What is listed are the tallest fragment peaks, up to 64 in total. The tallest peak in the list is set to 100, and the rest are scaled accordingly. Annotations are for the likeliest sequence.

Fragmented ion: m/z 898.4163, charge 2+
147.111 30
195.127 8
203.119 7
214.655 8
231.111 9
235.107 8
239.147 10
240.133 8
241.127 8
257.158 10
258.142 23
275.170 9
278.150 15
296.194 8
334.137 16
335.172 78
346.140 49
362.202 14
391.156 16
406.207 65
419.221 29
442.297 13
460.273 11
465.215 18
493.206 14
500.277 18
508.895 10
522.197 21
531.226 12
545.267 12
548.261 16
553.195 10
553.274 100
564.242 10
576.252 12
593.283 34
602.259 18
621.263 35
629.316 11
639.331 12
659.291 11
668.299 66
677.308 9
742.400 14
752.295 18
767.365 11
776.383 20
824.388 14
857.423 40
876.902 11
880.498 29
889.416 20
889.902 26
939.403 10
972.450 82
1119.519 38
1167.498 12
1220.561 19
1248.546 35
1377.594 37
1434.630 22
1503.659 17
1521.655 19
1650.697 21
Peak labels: y1 +K = 147.111, y2 +Q = 275.170, y3 +S = 362.202, y4 +G = 419.221, y5 +E = 548.261, y6 +E = 677.308, y7 +F = 824.388, y8 +D = 939.403, y10 +LD = 1167.498, b4 = 500.277, b5 +E = 629.316, b6 +L = 742.400, b7 +D = 857.423, b8 +D = 972.450, b9 +F = 1119.519, b10 +E = 1248.546, b11 +E = 1377.594, b12 +G = 1434.630, b13 +S = 1521.655, y2-H2O = 257.158, y2-NH3 = 258.142, y5-NH3 = 531.226, y6-H2O = 659.291, b2-NH3 = 241.127, b13-H2O = 1503.659, a10 = 1220.561, precursor-H2O^2+ = 889.416, precursor-NH3^2+ = 889.902
Best candidate: TRLEELDDFEEGSQK, probability 99%
Modified residues: none; Molecular formula: C75H118N20O31; Calculated mass: 1794.8272 Da; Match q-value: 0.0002; Order taken from the database: T1-E4

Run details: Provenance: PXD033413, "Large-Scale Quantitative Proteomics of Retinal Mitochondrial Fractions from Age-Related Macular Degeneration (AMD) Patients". The sample originates from Homo sapiens. Sample conditions: material: retinal pigment epithelium, organelle-enriched fraction; clinical group: no AMD (Minnesota Grading System stage 1). Peptides were produced with trypsin as the protease. Acquired on Orbitrap Fusion Lumos.